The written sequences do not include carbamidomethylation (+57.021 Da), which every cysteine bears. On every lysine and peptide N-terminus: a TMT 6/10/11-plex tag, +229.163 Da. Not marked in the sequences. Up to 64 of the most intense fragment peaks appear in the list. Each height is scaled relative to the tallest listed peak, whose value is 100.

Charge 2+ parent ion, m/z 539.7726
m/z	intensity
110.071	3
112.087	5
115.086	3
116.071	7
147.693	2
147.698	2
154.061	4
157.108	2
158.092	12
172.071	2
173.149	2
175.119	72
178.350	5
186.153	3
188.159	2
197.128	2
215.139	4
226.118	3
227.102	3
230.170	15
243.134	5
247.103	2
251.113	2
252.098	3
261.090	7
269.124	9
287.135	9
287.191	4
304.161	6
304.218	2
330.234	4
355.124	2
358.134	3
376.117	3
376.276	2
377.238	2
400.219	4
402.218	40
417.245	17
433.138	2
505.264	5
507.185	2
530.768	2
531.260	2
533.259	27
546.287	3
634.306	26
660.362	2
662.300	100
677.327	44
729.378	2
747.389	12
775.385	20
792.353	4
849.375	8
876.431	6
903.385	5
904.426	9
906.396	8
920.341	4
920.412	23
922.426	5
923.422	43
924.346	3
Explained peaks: y1 +R = 175.119 | y2 +E = 304.161 | y3 +I = 417.245 | y4 +E = 546.287 | y5 +M = 677.327 | y6 +D = 792.353 | b1 +G = 287.191 | b2 +D = 402.218 | b3 +M = 533.259 | b4 +E = 662.300 | b5 +I = 775.385 | b6 +E = 904.426 | y1-H2O = 157.108 | y1-NH3 = 158.092 | y2-NH3 = 287.135 | y3-NH3 = 400.219 | a3 = 505.264 | a4 = 634.306 | a5 = 747.389 | a6 = 876.431 | precursor-H2O²⁺ = 530.768 | precursor-NH3²⁺ = 531.260 | int EI-CO = 215.139 | int EI = 243.134 | int ME = 261.090 | int DME = 376.117 | R-NH3 immonium = 112.087 | intact tag = 230.170
Proposed sequence: GDMEIER, 99%
Precursor error: -1.9 ppm
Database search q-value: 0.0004
From protein: Cytoglobin (Cygb, Q9CX80)
Protein positions: 6-12
Organism: Mus musculus

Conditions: Organisms in this study: Homo sapiens and Mus musculus. Digestion enzyme: trypsin. For these measurements the instrument was LTQ Orbitrap and fragmentation was done by HCD.